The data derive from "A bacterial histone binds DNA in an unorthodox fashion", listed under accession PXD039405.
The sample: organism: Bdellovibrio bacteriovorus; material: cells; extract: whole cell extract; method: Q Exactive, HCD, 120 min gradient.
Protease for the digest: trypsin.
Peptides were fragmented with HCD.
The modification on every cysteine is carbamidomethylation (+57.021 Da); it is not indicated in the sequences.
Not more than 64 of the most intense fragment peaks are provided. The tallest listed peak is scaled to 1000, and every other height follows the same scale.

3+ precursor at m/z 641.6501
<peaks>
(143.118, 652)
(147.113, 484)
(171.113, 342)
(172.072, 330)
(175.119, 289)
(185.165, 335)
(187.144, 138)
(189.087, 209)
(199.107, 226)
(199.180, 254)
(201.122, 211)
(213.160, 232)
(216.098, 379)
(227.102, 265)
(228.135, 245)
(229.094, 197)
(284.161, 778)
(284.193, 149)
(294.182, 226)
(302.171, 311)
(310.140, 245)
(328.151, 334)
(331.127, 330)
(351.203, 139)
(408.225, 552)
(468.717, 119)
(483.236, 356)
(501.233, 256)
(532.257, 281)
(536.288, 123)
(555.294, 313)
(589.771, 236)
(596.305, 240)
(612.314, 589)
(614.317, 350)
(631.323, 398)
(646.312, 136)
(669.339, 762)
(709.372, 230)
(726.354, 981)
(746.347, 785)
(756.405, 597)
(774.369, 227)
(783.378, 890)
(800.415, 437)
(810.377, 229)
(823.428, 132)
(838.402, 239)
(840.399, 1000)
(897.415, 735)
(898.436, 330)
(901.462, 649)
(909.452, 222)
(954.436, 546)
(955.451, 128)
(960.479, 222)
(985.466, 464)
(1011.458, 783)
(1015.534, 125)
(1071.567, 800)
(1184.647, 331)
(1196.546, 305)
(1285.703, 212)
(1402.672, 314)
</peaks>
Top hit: GLNTDILGGAGGGGGGGGFGGFK (high, 99%)
Modifications: none | Theoretical neutral mass: 1921.9282 Da | Mass error: +0.1 ppm | Backbone bonds with an ion: 17 of 22 | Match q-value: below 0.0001 | Source protein: Uncharacterized protein (Bd0149, Q6MRD8) | Protein positions: 407-429 | Observed mass: 1921.928 Da | Stretches of unproven order: G1-L2, N3-D5, G8-A10
Annotated peaks: 143.12 -> a2, 147.11 -> y1, 171.11 -> b2, 172.07 -> int. GGG, 216.10 -> int. NT, 228.14 -> int. LN, 229.09 -> int. GGGG, 294.18 -> y2, 331.13 -> int. NTD, 351.20 -> y3, 408.23 -> y4, 501.23 -> b5, 555.29 -> y5, 596.31 -> b6-H2O, 612.31 -> y6, 614.32 -> b6, 669.34 -> y7, 726.35 -> y8, 783.38 -> y9, 823.43 -> b9-H2O, 840.40 -> y10, 897.42 -> y11, 954.44 -> y12, 1011.46 -> y13, 1196.55 -> y16